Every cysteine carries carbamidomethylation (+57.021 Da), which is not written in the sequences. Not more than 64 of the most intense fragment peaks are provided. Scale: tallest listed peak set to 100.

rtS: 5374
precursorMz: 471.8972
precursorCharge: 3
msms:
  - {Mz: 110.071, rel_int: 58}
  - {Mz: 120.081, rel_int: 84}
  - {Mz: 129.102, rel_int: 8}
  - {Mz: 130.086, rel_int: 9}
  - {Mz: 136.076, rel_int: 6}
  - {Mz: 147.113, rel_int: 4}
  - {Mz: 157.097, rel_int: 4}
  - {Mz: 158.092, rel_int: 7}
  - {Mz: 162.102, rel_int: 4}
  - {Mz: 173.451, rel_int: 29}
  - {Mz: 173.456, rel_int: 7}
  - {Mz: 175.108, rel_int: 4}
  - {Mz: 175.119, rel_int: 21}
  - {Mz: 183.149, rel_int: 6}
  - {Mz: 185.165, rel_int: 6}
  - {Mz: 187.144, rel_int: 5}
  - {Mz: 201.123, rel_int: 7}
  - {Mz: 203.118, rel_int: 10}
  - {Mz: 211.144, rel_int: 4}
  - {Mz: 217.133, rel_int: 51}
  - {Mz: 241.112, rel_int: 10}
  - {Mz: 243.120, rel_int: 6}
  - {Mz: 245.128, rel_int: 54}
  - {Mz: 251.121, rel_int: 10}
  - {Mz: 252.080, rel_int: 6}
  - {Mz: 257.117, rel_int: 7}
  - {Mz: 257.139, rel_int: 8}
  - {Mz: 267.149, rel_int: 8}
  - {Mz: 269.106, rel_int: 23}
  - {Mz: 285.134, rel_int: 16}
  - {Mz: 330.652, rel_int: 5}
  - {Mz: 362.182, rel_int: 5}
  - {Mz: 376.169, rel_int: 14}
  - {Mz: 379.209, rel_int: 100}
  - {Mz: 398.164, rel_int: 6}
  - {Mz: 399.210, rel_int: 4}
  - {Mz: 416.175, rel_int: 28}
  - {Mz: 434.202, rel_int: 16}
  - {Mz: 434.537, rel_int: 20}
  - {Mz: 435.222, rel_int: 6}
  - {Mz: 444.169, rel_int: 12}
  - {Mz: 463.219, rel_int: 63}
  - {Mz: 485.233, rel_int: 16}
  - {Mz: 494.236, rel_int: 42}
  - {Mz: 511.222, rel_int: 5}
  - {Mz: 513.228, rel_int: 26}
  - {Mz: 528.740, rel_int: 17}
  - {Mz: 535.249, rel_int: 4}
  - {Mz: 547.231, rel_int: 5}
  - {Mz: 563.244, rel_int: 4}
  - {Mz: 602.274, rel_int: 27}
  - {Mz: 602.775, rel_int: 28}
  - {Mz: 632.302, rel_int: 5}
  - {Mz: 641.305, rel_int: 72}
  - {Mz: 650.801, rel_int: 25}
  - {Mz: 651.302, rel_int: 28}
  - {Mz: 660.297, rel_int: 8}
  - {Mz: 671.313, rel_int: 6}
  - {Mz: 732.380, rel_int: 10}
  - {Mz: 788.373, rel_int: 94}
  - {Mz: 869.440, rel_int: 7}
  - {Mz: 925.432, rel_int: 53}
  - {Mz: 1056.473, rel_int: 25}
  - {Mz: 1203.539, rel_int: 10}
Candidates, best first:
  IPFMHFFDGFR, very high, 99%
Modifications: none
Monoisotopic mass: 1412.6700 Da
Precursor mass error: -0.1 ppm
Share of listed intensity explained: 82%
Bond coverage: 9 of 10
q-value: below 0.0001
Source protein: Pyruvate-ferredoxin/flavodoxin oxidoreductase (por, A0AA86AQI5)
Location: 165-175
Taxon: Sulfurospirillum multivorans
Measured neutral mass: 1412.670 Da
Residues the ladder does not order: G9-F10
Fragment annotation: imm H at 110.07; imm F at 120.08; y1-NH3 at 158.09; y1 at 175.12; a2 at 183.15; b2 at 211.14; internal-PF-CO at 217.13; internal-MH-CO at 241.11; internal-PF at 245.13; internal-HF-CO at 257.14; internal-MH at 269.11; internal-HF at 285.13; y3-NH3 at 362.18; internal-PFM at 376.17; y3 at 379.21; internal-FMH at 416.18; y10+++ at 434.20; y10+++ 13C at 434.54; y7++ at 463.22; y4 at 494.24; internal-PFMH at 513.23; y8++ at 528.74; internal-HFFD at 547.23; internal-FMHF at 563.24; y9++ at 602.27; y9++ 13C at 602.78; y5 at 641.31; y10++ at 650.80; y10++ 13C at 651.30; internal-PFMHF at 660.30; y6 at 788.37; y7 at 925.43; y8 at 1056.47; y9 at 1203.54

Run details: Species in the dataset: Sulfurospirillum multivorans and Sulfurospirillum cavolei NBRC 109482. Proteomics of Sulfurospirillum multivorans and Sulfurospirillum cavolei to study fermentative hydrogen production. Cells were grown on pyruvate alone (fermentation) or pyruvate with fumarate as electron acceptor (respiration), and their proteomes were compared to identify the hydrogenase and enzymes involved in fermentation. Sample conditions: material: cells; extract: crude extract, short SDS gel cleanup. Proteolysis: trypsin. MS/MS on Orbitrap Fusion, fragmentation by HCD.